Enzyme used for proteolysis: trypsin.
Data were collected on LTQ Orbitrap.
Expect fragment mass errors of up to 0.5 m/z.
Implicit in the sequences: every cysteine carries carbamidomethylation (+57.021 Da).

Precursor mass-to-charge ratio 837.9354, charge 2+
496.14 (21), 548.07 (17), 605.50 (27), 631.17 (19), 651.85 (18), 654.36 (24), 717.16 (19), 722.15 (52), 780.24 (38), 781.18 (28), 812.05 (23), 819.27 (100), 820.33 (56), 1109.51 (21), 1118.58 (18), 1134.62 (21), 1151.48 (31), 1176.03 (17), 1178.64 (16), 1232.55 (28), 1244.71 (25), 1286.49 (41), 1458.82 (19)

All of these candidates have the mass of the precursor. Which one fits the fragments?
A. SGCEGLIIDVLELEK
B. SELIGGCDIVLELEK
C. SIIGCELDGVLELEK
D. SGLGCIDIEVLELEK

Best fit: B
Tally of matched b and y ions: 3 for A, 7 for B, 2 for C and 2 for D.

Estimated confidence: 0.99
Marked peaks: y5 = 631.17 | b7 = 717.16 | y9 = 1118.58 | y11 = 1232.55 | b12 = 1286.49 | y13 = 1458.82